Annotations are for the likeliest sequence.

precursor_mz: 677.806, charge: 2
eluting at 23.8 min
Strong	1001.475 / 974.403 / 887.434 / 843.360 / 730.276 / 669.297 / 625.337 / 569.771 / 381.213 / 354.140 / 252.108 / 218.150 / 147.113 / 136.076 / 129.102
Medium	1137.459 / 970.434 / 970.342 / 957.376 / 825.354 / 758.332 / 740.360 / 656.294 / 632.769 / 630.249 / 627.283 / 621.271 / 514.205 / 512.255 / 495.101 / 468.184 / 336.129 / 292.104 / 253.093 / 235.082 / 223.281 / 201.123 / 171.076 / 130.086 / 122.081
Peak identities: 147.113 (y(1)), 218.150 (y(2)), 381.213 (y(3)), 512.255 (y(4)), 625.337 (y(5)), 740.360 (y(6)), 887.434 (y(7)), 1001.475 (y(8)), 569.771 (y(9) 2+), 627.283 (y(10) 2+), 354.140 (b(3)), 468.184 (b(4)), 730.276 (b(6)), 843.360 (b(7)), 974.403 (b(8)), 1137.459 (b(9)), 129.102 (y(1)-H2O), 130.086 (y(1)-NH3), 201.123 (y(2)-NH3), 336.129 (b(3)-H2O), 825.354 (b(7)-H2O), 957.376 (b(8)-NH3), 669.297 (p-NH3 2+), 252.108 (internal HN), 253.093 (internal DH), 514.205 (internal DHNF), 136.076 (imm. Y)
Rank 1: TDHNFDLMYAK - 99%
Molecular formula: C60H87N15O19S
Calculated mass: 1353.6023 Da
Explained intensity: 88%
Precursor neutral mass: 1353.597 Da

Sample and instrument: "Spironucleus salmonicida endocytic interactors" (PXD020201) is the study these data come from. Species of origin: Spironucleus salmonicida. Experimental condition: extract: native anti-HA co-immunoprecipitation eluate. Enzymatic digestion was performed using trypsin. Instrument: Orbitrap Fusion Lumos.